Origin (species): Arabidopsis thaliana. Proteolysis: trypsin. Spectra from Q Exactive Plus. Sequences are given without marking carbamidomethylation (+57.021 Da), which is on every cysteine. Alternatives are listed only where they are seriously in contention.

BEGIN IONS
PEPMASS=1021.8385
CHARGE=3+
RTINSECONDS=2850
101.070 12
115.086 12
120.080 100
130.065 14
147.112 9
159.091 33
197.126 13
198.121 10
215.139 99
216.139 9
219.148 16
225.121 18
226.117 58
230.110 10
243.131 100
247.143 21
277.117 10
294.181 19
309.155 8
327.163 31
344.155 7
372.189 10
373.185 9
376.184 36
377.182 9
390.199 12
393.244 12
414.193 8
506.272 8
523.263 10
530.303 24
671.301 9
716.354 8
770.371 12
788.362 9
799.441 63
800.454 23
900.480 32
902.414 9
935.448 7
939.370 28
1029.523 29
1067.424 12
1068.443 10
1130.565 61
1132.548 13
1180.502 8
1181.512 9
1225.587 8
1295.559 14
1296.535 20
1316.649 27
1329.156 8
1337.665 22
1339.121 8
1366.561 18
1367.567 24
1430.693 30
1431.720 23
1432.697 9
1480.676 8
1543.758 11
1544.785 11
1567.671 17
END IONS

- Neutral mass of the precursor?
  3062.494 Da, found by subtracting 1.00728 from the m/z and multiplying the difference by 3.

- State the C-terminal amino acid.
  K (lysine).

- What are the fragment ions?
  y1 +K	147.112
y2 +F	294.181
y3 +V	393.244
y3 2+	197.126
y4 +H	530.303
y7 +PTA	799.441
y8 +T	900.480
y9 +E	1029.523
y10 +T	1130.565
y11 +W	1316.649
y12 +N	1430.693
y13 +L	1543.758
y24 2+	1337.665
b2 +EI	243.131
b3 +F	390.199
b6 +PQT	716.354
y16-NH3 2+	935.448
b2-H2O	225.121
b3-H2O	372.189
a2	215.139
int. PQ-CO	198.121
int. VF-CO	219.148
int. PQ	226.117
int. QT	230.110
int. VF	247.143
int. PQT-H2O	309.155
int. PQT	327.163
int. NTQ	344.155
int. FPQ	373.185
int. PQTS	414.193
immonium Q	101.070
immonium F	120.080
immonium W	159.091

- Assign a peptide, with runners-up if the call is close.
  {"EIFPQTSSSTVNTQLNWTETPTAHVFK": "99%"}